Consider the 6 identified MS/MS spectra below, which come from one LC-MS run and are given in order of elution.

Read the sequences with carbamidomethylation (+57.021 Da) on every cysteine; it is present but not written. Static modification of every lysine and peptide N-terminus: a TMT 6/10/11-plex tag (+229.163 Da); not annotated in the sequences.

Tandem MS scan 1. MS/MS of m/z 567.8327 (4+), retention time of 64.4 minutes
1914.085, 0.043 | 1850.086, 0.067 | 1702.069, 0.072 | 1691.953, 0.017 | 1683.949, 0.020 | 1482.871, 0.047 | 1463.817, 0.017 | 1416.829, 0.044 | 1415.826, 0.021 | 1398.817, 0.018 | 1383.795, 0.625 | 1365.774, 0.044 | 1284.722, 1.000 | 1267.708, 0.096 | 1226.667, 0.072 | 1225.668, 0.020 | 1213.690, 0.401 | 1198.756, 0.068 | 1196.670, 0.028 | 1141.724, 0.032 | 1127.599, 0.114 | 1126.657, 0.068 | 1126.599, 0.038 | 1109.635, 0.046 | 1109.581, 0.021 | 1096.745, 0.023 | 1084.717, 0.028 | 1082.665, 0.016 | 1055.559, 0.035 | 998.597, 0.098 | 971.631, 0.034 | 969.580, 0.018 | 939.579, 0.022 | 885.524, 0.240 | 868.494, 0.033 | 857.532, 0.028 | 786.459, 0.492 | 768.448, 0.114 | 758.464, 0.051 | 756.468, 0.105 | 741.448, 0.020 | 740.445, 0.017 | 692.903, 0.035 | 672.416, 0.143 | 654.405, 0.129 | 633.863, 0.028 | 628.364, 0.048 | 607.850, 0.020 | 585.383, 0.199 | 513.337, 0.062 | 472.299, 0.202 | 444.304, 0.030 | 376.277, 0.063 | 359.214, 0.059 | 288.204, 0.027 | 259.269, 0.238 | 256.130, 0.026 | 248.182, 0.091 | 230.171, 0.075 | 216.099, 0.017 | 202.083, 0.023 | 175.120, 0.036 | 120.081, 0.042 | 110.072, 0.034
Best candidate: EIISNVVASQIESHKR
Probability correct: 99%
Formula: C93[13C]8H172N26[15N]2O30; Cleavages seen: 12 of 15
Identified fragments:
1914.085, 0.043 [n/a] | 1850.086, 0.067 [n/a] | 1702.069, 0.072 [n/a] | 1691.953, 0.017 [n/a] | 1683.949, 0.020 [y13] | 1482.871, 0.047 [y11] | 1463.817, 0.017 [n/a] | 1416.829, 0.044 [n/a] | 1415.826, 0.021 [n/a] | 1398.817, 0.018 [n/a] | 1383.795, 0.625 [n/a] | 1365.774, 0.044 [n/a] | 1284.722, 1.000 [y9] | 1267.708, 0.096 [y9-NH3] | 1226.667, 0.072 [n/a] | 1225.668, 0.020 [n/a] | 1213.690, 0.401 [y8] | 1198.756, 0.068 [n/a] | 1196.670, 0.028 [y8-NH3] | 1141.724, 0.032 [n/a] | 1127.599, 0.114 [n/a] | 1126.657, 0.068 [y7] | 1126.599, 0.038 [n/a] | 1109.635, 0.046 [y7-NH3] | 1109.581, 0.021 [n/a] | 1096.745, 0.023 [n/a] | 1084.717, 0.028 [n/a] | 1082.665, 0.016 [n/a] | 1055.559, 0.035 [n/a] | 998.597, 0.098 [y6] | 971.631, 0.034 [n/a] | 969.580, 0.018 [n/a] | 939.579, 0.022 [n/a] | 885.524, 0.240 [b6] | 868.494, 0.033 [b6-NH3] | 857.532, 0.028 [a6] | 786.459, 0.492 [b5] | 768.448, 0.114 [b5-H2O] | 758.464, 0.051 [a5] | 756.468, 0.105 [y4] | 741.448, 0.020 [n/a] | 740.445, 0.017 [n/a] | 692.903, 0.035 [n/a] | 672.416, 0.143 [b4] | 654.405, 0.129 [b4-H2O] | 633.863, 0.028 [y9-H2O 2+] | 628.364, 0.048 [n/a] | 607.850, 0.020 [n/a] | 585.383, 0.199 [b3] | 513.337, 0.062 [n/a] | 472.299, 0.202 [b2] | 444.304, 0.030 [a2] | 376.277, 0.063 [n/a] | 359.214, 0.059 [b1] | 288.204, 0.027 [n/a] | 259.269, 0.238 [n/a] | 256.130, 0.026 [n/a] | 248.182, 0.091 [n/a] | 230.171, 0.075 [whole tag] | 216.099, 0.017 [internal-SQ] | 202.083, 0.023 [internal-SN] | 175.120, 0.036 [y1] | 120.081, 0.042 [n/a] | 110.072, 0.034 [imm H]

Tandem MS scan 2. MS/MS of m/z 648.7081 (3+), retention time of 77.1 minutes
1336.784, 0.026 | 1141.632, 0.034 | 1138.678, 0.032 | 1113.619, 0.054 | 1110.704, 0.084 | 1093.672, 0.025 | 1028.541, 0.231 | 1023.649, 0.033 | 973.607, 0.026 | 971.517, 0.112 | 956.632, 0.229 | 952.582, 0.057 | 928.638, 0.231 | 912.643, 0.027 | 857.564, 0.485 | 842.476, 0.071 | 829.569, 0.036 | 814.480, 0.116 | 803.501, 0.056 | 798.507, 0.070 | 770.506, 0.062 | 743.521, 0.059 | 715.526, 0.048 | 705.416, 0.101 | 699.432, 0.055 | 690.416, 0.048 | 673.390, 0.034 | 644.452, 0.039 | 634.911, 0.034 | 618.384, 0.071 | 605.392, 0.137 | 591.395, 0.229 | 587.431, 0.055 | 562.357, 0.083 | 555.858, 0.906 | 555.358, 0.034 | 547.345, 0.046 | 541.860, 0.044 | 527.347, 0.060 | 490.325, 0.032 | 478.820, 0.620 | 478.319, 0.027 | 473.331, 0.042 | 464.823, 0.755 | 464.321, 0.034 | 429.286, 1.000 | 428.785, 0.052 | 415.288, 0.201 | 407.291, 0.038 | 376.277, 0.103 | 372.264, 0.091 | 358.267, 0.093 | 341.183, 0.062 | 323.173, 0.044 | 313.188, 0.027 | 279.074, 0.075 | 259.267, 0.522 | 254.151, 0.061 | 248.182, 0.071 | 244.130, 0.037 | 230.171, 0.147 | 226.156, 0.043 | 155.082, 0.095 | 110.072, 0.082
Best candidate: FLQSHEGILQWK
Probability correct: 90%
Formula: C86[13C]8H144N20[15N]2O22; Cleavages seen: 10 of 11
Identified fragments:
1336.784, 0.026 [n/a] | 1141.632, 0.034 [b8] | 1138.678, 0.032 [n/a] | 1113.619, 0.054 [n/a] | 1110.704, 0.084 [n/a] | 1093.672, 0.025 [n/a] | 1028.541, 0.231 [b7] | 1023.649, 0.033 [n/a] | 973.607, 0.026 [y6] | 971.517, 0.112 [b6] | 956.632, 0.229 [n/a] | 952.582, 0.057 [n/a] | 928.638, 0.231 [n/a] | 912.643, 0.027 [n/a] | 857.564, 0.485 [n/a] | 842.476, 0.071 [b5] | 829.569, 0.036 [n/a] | 814.480, 0.116 [a5] | 803.501, 0.056 [y4] | 798.507, 0.070 [n/a] | 770.506, 0.062 [n/a] | 743.521, 0.059 [n/a] | 715.526, 0.048 [n/a] | 705.416, 0.101 [b4] | 699.432, 0.055 [n/a] | 690.416, 0.048 [y3] | 673.390, 0.034 [y3-NH3] | 644.452, 0.039 [n/a] | 634.911, 0.034 [n/a] | 618.384, 0.071 [b3] | 605.392, 0.137 [n/a] | 591.395, 0.229 [n/a] | 587.431, 0.055 [n/a] | 562.357, 0.083 [y2] | 555.858, 0.906 [n/a] | 555.358, 0.034 [n/a] | 547.345, 0.046 [n/a] | 541.860, 0.044 [n/a] | 527.347, 0.060 [n/a] | 490.325, 0.032 [b2] | 478.820, 0.620 [n/a] | 478.319, 0.027 [n/a] | 473.331, 0.042 [n/a] | 464.823, 0.755 [n/a] | 464.321, 0.034 [n/a] | 429.286, 1.000 [n/a] | 428.785, 0.052 [n/a] | 415.288, 0.201 [n/a] | 407.291, 0.038 [n/a] | 376.277, 0.103 [y1] | 372.264, 0.091 [n/a] | 358.267, 0.093 [y1-H2O] | 341.183, 0.062 [n/a] | 323.173, 0.044 [n/a] | 313.188, 0.027 [n/a] | 279.074, 0.075 [n/a] | 259.267, 0.522 [n/a] | 254.151, 0.061 [n/a] | 248.182, 0.071 [n/a] | 244.130, 0.037 [n/a] | 230.171, 0.147 [whole tag] | 226.156, 0.043 [n/a] | 155.082, 0.095 [n/a] | 110.072, 0.082 [imm H]

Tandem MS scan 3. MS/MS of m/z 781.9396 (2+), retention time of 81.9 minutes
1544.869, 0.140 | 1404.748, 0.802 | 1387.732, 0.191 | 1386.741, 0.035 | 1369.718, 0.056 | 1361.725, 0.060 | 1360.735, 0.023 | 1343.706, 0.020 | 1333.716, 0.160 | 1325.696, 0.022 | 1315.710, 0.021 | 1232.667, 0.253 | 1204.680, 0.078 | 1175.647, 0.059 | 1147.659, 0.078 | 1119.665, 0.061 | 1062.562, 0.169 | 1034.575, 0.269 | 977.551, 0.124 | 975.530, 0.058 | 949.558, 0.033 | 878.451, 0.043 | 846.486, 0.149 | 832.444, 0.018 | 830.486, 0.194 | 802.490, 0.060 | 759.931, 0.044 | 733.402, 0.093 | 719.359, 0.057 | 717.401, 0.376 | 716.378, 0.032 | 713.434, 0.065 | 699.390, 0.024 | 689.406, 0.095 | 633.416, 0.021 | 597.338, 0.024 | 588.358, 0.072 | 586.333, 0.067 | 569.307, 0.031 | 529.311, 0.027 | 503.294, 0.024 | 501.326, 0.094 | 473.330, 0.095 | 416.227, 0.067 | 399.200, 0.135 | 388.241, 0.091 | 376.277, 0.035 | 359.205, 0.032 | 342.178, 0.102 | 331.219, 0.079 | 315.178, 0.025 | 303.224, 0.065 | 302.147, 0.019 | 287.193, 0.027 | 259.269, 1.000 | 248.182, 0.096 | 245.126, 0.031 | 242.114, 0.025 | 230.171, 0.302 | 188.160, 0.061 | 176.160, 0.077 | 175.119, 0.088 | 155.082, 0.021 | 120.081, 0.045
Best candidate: TGLSEIFGLGPSR
Probability correct: 99%
Formula: C67[13C]4H116N17[15N]O21; Cleavages seen: 11 of 12
Identified fragments:
1544.869, 0.140 [n/a] | 1404.748, 0.802 [n/a] | 1387.732, 0.191 [n/a] | 1386.741, 0.035 [n/a] | 1369.718, 0.056 [n/a] | 1361.725, 0.060 [n/a] | 1360.735, 0.023 [n/a] | 1343.706, 0.020 [n/a] | 1333.716, 0.160 [n/a] | 1325.696, 0.022 [n/a] | 1315.710, 0.021 [n/a] | 1232.667, 0.253 [y12] | 1204.680, 0.078 [b10] | 1175.647, 0.059 [y11] | 1147.659, 0.078 [b9] | 1119.665, 0.061 [a9] | 1062.562, 0.169 [y10] | 1034.575, 0.269 [b8] | 977.551, 0.124 [b7] | 975.530, 0.058 [y9] | 949.558, 0.033 [a7] | 878.451, 0.043 [n/a] | 846.486, 0.149 [y8] | 832.444, 0.018 [n/a] | 830.486, 0.194 [b6] | 802.490, 0.060 [a6] | 759.931, 0.044 [n/a] | 733.402, 0.093 [y7] | 719.359, 0.057 [n/a] | 717.401, 0.376 [b5] | 716.378, 0.032 [y7-NH3] | 713.434, 0.065 [n/a] | 699.390, 0.024 [b5-H2O] | 689.406, 0.095 [a5] | 633.416, 0.021 [n/a] | 597.338, 0.024 [n/a] | 588.358, 0.072 [b4] | 586.333, 0.067 [y6] | 569.307, 0.031 [y6-NH3] | 529.311, 0.027 [y5] | 503.294, 0.024 [n/a] | 501.326, 0.094 [b3] | 473.330, 0.095 [a3] | 416.227, 0.067 [y4] | 399.200, 0.135 [y4-NH3] | 388.241, 0.091 [b2] | 376.277, 0.035 [n/a] | 359.205, 0.032 [y3] | 342.178, 0.102 [y3-NH3] | 331.219, 0.079 [b1] | 315.178, 0.025 [n/a] | 303.224, 0.065 [a1] | 302.147, 0.019 [n/a] | 287.193, 0.027 [n/a] | 259.269, 1.000 [n/a] | 248.182, 0.096 [n/a] | 245.126, 0.031 [y2-NH3] | 242.114, 0.025 [internal-GPS] | 230.171, 0.302 [whole tag] | 188.160, 0.061 [n/a] | 176.160, 0.077 [n/a] | 175.119, 0.088 [y1] | 155.082, 0.021 [internal-GP] | 120.081, 0.045 [imm F]

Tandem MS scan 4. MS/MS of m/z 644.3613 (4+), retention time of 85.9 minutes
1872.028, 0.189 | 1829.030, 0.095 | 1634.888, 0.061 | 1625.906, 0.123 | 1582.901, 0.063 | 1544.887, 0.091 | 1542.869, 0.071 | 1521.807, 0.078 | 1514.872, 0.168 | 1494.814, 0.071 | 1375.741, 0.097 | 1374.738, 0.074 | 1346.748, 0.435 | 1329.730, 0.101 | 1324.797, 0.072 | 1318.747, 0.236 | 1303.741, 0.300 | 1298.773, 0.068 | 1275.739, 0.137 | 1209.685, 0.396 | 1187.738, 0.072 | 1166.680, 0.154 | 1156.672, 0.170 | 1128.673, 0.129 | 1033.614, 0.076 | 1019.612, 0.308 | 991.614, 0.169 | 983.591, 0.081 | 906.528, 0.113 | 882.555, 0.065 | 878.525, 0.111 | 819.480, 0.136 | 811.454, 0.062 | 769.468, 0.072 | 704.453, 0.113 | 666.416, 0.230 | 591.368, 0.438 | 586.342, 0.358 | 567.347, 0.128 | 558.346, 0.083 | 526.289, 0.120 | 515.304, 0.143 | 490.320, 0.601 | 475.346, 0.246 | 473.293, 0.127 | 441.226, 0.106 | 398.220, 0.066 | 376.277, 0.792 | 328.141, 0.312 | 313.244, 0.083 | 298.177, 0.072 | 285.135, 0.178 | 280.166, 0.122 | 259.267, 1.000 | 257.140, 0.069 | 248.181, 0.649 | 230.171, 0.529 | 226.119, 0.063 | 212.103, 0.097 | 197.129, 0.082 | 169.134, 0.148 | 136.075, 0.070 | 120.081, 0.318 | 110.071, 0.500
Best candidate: EVGAPQAINQHFLFGNFVK
Probability correct: 90%
Formula: C115[13C]8H186N28[15N]2O30; Cleavages seen: 8 of 18
Identified fragments:
1872.028, 0.189 [n/a] | 1829.030, 0.095 [n/a] | 1634.888, 0.061 [b13] | 1625.906, 0.123 [n/a] | 1582.901, 0.063 [n/a] | 1544.887, 0.091 [n/a] | 1542.869, 0.071 [n/a] | 1521.807, 0.078 [b12] | 1514.872, 0.168 [n/a] | 1494.814, 0.071 [n/a] | 1375.741, 0.097 [b11 isotope] | 1374.738, 0.074 [b11] | 1346.748, 0.435 [a11] | 1329.730, 0.101 [n/a] | 1324.797, 0.072 [n/a] | 1318.747, 0.236 [n/a] | 1303.741, 0.300 [n/a] | 1298.773, 0.068 [n/a] | 1275.739, 0.137 [n/a] | 1209.685, 0.396 [n/a] | 1187.738, 0.072 [n/a] | 1166.680, 0.154 [n/a] | 1156.672, 0.170 [n/a] | 1128.673, 0.129 [n/a] | 1033.614, 0.076 [n/a] | 1019.612, 0.308 [n/a] | 991.614, 0.169 [n/a] | 983.591, 0.081 [n/a] | 906.528, 0.113 [n/a] | 882.555, 0.065 [n/a] | 878.525, 0.111 [n/a] | 819.480, 0.136 [n/a] | 811.454, 0.062 [b6] | 769.468, 0.072 [n/a] | 704.453, 0.113 [n/a] | 666.416, 0.230 [n/a] | 591.368, 0.438 [n/a] | 586.342, 0.358 [b4] | 567.347, 0.128 [n/a] | 558.346, 0.083 [a4] | 526.289, 0.120 [n/a] | 515.304, 0.143 [b3] | 490.320, 0.601 [n/a] | 475.346, 0.246 [y2] | 473.293, 0.127 [n/a] | 441.226, 0.106 [n/a] | 398.220, 0.066 [internal-HFL] | 376.277, 0.792 [y1] | 328.141, 0.312 [n/a] | 313.244, 0.083 [n/a] | 298.177, 0.072 [n/a] | 285.135, 0.178 [n/a] | 280.166, 0.122 [n/a] | 259.267, 1.000 [n/a] | 257.140, 0.069 [n/a] | 248.181, 0.649 [n/a] | 230.171, 0.529 [whole tag] | 226.119, 0.063 [internal-GAP] | 212.103, 0.097 [n/a] | 197.129, 0.082 [n/a] | 169.134, 0.148 [n/a] | 136.075, 0.070 [n/a] | 120.081, 0.318 [imm F] | 110.071, 0.500 [imm H]

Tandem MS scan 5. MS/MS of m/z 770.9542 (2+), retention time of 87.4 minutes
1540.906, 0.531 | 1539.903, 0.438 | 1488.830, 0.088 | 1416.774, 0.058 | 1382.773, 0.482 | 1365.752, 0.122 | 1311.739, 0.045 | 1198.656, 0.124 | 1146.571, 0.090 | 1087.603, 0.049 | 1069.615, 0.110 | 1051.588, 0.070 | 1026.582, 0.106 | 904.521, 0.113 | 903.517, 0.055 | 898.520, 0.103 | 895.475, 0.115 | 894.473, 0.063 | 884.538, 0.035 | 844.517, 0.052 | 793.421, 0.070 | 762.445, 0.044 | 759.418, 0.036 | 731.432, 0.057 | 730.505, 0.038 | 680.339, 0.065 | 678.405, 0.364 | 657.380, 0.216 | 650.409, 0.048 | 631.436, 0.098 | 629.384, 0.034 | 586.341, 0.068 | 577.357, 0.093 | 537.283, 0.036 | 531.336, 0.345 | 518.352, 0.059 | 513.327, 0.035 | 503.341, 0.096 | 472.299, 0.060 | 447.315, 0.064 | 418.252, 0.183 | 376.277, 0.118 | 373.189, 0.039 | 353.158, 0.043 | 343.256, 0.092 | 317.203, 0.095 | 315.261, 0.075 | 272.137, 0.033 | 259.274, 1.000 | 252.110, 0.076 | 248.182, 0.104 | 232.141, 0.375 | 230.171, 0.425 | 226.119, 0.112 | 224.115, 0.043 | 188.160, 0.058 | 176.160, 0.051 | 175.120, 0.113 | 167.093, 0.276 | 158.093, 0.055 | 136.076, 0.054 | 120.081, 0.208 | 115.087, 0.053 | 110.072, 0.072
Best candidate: LENAIQQLINR
Probability correct: 90%
Formula: C64[13C]4H118N19[15N]O20; Cleavages seen: 7 of 10
Identified fragments:
1540.906, 0.531 [prec] | 1539.903, 0.438 [n/a] | 1488.830, 0.088 [n/a] | 1416.774, 0.058 [n/a] | 1382.773, 0.482 [n/a] | 1365.752, 0.122 [n/a] | 1311.739, 0.045 [n/a] | 1198.656, 0.124 [y10] | 1146.571, 0.090 [n/a] | 1087.603, 0.049 [n/a] | 1069.615, 0.110 [y9] | 1051.588, 0.070 [n/a] | 1026.582, 0.106 [b7] | 904.521, 0.113 [n/a] | 903.517, 0.055 [n/a] | 898.520, 0.103 [b6] | 895.475, 0.115 [n/a] | 894.473, 0.063 [n/a] | 884.538, 0.035 [y7] | 844.517, 0.052 [n/a] | 793.421, 0.070 [n/a] | 762.445, 0.044 [prec-NH3 2+] | 759.418, 0.036 [n/a] | 731.432, 0.057 [n/a] | 730.505, 0.038 [n/a] | 680.339, 0.065 [n/a] | 678.405, 0.364 [n/a] | 657.380, 0.216 [b4] | 650.409, 0.048 [n/a] | 631.436, 0.098 [n/a] | 629.384, 0.034 [a4] | 586.341, 0.068 [b3] | 577.357, 0.093 [n/a] | 537.283, 0.036 [n/a] | 531.336, 0.345 [n/a] | 518.352, 0.059 [n/a] | 513.327, 0.035 [n/a] | 503.341, 0.096 [n/a] | 472.299, 0.060 [b2] | 447.315, 0.064 [n/a] | 418.252, 0.183 [n/a] | 376.277, 0.118 [n/a] | 373.189, 0.039 [n/a] | 353.158, 0.043 [n/a] | 343.256, 0.092 [b1] | 317.203, 0.095 [n/a] | 315.261, 0.075 [a1] | 272.137, 0.033 [y2-NH3] | 259.274, 1.000 [n/a] | 252.110, 0.076 [n/a] | 248.182, 0.104 [n/a] | 232.141, 0.375 [n/a] | 230.171, 0.425 [whole tag] | 226.119, 0.112 [n/a] | 224.115, 0.043 [n/a] | 188.160, 0.058 [n/a] | 176.160, 0.051 [n/a] | 175.120, 0.113 [y1] | 167.093, 0.276 [n/a] | 158.093, 0.055 [y1-NH3] | 136.076, 0.054 [n/a] | 120.081, 0.208 [n/a] | 115.087, 0.053 [n/a] | 110.072, 0.072 [n/a]

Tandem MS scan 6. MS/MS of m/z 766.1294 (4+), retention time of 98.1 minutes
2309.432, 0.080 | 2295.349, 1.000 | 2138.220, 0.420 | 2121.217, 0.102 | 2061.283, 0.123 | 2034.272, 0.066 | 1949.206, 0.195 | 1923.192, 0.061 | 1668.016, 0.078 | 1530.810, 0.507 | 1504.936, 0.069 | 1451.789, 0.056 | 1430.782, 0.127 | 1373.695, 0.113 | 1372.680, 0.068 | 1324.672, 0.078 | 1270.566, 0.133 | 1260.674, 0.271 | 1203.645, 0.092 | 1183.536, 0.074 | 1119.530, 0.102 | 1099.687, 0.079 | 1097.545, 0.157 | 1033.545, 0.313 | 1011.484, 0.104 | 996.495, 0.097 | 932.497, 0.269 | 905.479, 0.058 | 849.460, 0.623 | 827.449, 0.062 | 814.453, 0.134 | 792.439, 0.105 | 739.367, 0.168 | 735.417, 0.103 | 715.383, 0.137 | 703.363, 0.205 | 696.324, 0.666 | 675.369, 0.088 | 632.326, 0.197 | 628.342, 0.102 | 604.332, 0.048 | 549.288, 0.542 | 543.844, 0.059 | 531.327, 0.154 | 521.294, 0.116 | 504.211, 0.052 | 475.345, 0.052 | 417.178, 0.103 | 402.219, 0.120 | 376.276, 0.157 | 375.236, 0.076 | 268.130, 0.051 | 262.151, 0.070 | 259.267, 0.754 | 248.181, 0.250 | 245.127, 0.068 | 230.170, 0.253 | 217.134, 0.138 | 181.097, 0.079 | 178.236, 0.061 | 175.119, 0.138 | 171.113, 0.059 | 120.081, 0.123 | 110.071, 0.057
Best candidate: DGFM(ox)APFGDSPTVGIGGITM(ox)GGGFGVLSR
Probability correct: 99%
Formula: C132[13C]4H210N33[15N]O42S2; Cleavages seen: 16 of 28
Identified fragments:
2309.432, 0.080 [n/a] | 2295.349, 1.000 [n/a] | 2138.220, 0.420 [n/a] | 2121.217, 0.102 [n/a] | 2061.283, 0.123 [n/a] | 2034.272, 0.066 [n/a] | 1949.206, 0.195 [n/a] | 1923.192, 0.061 [n/a] | 1668.016, 0.078 [n/a] | 1530.810, 0.507 [n/a] | 1504.936, 0.069 [n/a] | 1451.789, 0.056 [n/a] | 1430.782, 0.127 [y16-CH4SO] | 1373.695, 0.113 [n/a] | 1372.680, 0.068 [n/a] | 1324.672, 0.078 [y14] | 1270.566, 0.133 [b10] | 1260.674, 0.271 [y14-CH4SO] | 1203.645, 0.092 [y13-CH4SO] | 1183.536, 0.074 [b9] | 1119.530, 0.102 [b9-CH4SO] | 1099.687, 0.079 [n/a] | 1097.545, 0.157 [y11] | 1033.545, 0.313 [y11-CH4SO] | 1011.484, 0.104 [b7] | 996.495, 0.097 [y10] | 932.497, 0.269 [y10-CH4SO] | 905.479, 0.058 [n/a] | 849.460, 0.623 [y9] | 827.449, 0.062 [n/a] | 814.453, 0.134 [n/a] | 792.439, 0.105 [y8] | 739.367, 0.168 [n/a] | 735.417, 0.103 [y7] | 715.383, 0.137 [n/a] | 703.363, 0.205 [b5-CH4SO] | 696.324, 0.666 [b4] | 675.369, 0.088 [n/a] | 632.326, 0.197 [b4-CH4SO] | 628.342, 0.102 [n/a] | 604.332, 0.048 [n/a] | 549.288, 0.542 [b3] | 543.844, 0.059 [n/a] | 531.327, 0.154 [y5] | 521.294, 0.116 [a3] | 504.211, 0.052 [internal-PFGDS] | 475.345, 0.052 [n/a] | 417.178, 0.103 [internal-PFGD] | 402.219, 0.120 [b2] | 376.276, 0.157 [n/a] | 375.236, 0.076 [y3] | 268.130, 0.051 [n/a] | 262.151, 0.070 [y2] | 259.267, 0.754 [n/a] | 248.181, 0.250 [n/a] | 245.127, 0.068 [y2-NH3] | 230.170, 0.253 [whole tag] | 217.134, 0.138 [n/a] | 181.097, 0.079 [n/a] | 178.236, 0.061 [n/a] | 175.119, 0.138 [y1] | 171.113, 0.059 [n/a] | 120.081, 0.123 [imm F] | 110.071, 0.057 [n/a]
Likely interfering peptide: GDLAEVVVNALKPIQDR/3 at m/z 765.79, with 628.342 y5, 715.383 b5, 814.453 b6, 1668.016 b12

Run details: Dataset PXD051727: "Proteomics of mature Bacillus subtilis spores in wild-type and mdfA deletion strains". The material is from Bacillus subtilis PY79. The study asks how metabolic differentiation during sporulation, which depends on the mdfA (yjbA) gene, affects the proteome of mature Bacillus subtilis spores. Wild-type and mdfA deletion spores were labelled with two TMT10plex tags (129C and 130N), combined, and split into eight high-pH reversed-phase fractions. Sample details: strain: PY79; material: mature spores; extract: high pH reversed-phase peptide fraction; fraction: 7. Digestion was done with trypsin. Instrument = Orbitrap Fusion.